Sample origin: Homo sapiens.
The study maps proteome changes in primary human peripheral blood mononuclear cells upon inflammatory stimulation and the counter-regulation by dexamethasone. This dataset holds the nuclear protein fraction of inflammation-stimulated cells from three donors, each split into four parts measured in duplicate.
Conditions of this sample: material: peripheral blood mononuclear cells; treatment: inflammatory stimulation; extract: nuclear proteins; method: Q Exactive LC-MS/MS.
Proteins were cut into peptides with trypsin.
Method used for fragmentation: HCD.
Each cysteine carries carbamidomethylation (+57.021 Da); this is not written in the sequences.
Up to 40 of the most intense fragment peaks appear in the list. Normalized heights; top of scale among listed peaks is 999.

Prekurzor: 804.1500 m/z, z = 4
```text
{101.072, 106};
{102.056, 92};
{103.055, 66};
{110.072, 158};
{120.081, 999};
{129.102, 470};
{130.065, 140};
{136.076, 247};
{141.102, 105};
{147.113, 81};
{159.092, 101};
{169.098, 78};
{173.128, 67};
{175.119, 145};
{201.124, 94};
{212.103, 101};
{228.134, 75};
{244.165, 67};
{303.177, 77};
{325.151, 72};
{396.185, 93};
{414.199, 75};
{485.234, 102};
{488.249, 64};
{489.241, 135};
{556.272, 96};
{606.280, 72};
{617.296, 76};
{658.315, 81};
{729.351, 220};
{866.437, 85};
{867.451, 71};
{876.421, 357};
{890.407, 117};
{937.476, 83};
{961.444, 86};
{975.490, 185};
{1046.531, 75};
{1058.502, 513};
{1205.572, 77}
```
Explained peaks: 175.119 y1, 303.177 y2, 489.241 y4, 617.296 y5, 890.407 y7, 961.444 y8, 1058.502 y9, 1205.572 y10, 658.315 b6, 729.351 b7, 876.421 b8, 975.490 b9, 488.249 b9(2+), 1046.531 b10, 141.102 int(PA-28), 169.098 int(PA), 173.128 int(LS-28), 201.124 int(LS), 228.134 int(NL), 101.072 Q immonium, 102.056 E immonium, 120.081 F immonium, 159.092 W immonium
Sequences that fit:
- DGRSEIAFVATGTNLSLQFFPASWQGEQR selected as M+1 - 85%
- none of these - 15%
Formula: C143H214N40O45
Calculated monoisotopic mass: 3211.5687 Da
Intensity explained: 65%
Bond coverage: 13 of 28
Source protein: Core-binding factor subunit beta (CBFB, Q13951)
Location: 50-78
Observed mass: 3212.571 Da (M+1 peak)
Residues whose order the peaks leave open: D1-I6, T11-F19, S23-W24, G26-E27